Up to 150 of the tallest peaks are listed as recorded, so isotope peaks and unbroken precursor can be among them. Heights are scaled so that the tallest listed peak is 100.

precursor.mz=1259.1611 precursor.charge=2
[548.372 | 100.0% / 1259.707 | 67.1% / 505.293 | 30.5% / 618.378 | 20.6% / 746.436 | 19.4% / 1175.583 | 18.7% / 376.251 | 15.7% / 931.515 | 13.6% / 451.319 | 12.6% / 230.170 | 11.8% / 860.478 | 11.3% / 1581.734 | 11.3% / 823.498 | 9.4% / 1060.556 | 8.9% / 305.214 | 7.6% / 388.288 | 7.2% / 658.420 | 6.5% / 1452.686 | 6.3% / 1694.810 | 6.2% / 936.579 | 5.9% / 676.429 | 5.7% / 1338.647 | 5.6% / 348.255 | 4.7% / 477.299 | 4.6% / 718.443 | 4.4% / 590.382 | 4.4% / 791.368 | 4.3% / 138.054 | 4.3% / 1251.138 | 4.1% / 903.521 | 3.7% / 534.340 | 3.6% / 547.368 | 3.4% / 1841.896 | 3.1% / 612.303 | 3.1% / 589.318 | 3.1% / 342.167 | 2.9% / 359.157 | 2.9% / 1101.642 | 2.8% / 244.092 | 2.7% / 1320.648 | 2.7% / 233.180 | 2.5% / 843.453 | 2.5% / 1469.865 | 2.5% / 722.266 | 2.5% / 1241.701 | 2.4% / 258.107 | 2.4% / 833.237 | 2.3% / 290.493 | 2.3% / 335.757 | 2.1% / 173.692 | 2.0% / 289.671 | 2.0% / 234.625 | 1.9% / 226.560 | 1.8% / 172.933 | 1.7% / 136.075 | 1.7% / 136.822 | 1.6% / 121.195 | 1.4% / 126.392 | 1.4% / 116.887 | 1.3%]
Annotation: y2 at 548.37; b2 at 505.29; b3 at 618.38; b4 at 746.44; b8 at 1175.58; b1 at 376.25; b6 at 931.52; y1 at 451.32; b5 at 860.48; b11 at 1581.73; y4 at 823.50; b7 at 1060.56; intact tag at 305.21; y3-H2O at 658.42; b10 at 1452.69; b12 at 1694.81; y5 at 936.58; y3 at 676.43; b9 at 1338.65; a1 at 348.26; a2 at 477.30; a4 at 718.44; a3 at 590.38; a6 at 903.52; b13 at 1841.90; int(NE) at 244.09; b9-H2O at 1320.65; b5-NH3 at 843.45; imm Y at 136.08
Best hit: [+304.2071]-AEIQNAEDYNEIFQPK[+304.2071]
Match probability: 99%
Elemental formula: C100[13C]14H175N23[15N]4O36; Calculated monoisotopic mass: 2516.3044 Da; Share of listed intensity explained: 69%; Cleavages seen: 15 of 15; Taxon: Mus musculus; Precursor neutral mass: 2516.308 Da; Order not shown by the fragments: none

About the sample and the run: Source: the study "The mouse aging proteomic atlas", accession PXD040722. Species of origin: Mus musculus. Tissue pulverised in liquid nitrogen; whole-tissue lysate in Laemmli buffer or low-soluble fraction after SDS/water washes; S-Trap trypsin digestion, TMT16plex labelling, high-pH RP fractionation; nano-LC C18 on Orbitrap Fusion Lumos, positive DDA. Recorded for this sample: strain: C57BL/6J; genotype: wild type; mixed in run: ages 6, 15, 24 and 30 months. Protease used: trypsin. The experiment used Orbitrap Fusion Lumos as its mass spectrometer.